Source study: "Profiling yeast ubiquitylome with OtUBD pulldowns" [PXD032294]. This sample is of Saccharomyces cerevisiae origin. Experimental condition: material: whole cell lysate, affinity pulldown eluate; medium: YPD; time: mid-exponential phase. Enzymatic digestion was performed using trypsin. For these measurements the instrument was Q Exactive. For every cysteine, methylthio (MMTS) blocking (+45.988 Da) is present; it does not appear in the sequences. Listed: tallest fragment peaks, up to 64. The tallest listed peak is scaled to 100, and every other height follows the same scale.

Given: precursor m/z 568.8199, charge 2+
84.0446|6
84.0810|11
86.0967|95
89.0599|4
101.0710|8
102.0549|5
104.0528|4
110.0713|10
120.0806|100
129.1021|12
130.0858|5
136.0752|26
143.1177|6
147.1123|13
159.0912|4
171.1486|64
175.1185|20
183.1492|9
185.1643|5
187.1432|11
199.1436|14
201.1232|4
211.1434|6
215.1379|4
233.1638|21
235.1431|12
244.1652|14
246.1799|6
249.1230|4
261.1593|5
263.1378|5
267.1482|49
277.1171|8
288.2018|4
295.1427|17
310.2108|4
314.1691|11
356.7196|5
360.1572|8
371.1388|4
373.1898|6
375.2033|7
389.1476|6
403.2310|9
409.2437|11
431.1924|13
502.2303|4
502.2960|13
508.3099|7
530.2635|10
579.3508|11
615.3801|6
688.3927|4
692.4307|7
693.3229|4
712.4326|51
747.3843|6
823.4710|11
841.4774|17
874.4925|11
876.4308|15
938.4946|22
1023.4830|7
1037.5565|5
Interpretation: VVDMLAVYVK (0.90)
Modified residues: none
Molecular formula: C53H89N11O14S
Theoretical neutral mass: 1135.6311 Da
Precursor error: -5.2 ppm
Bond coverage: 9 of 9
Protein match: rDNA transcriptional regulator POL5 (POL5, P39985)
Location: 851-860
Species: Saccharomyces cerevisiae
Measured neutral mass: 1135.625 Da
Interpreted peaks: 84.0810 = imm K-NH3; 86.0967 = imm L/I; 104.0528 = imm M; 129.1021 = y1-H2O; 130.0858 = y1-NH3; 136.0752 = imm Y; 147.1123 = y1; 171.1486 = a2; 199.1436 = b2; 246.1799 = y2; 314.1691 = b3; 360.1572 = internal-DML; 409.2437 = y3; 431.1924 = internal-DMLA; 508.3099 = y4; 579.3508 = y5; 692.4307 = y6; 823.4710 = y7; 938.4946 = y8; 1037.5565 = y9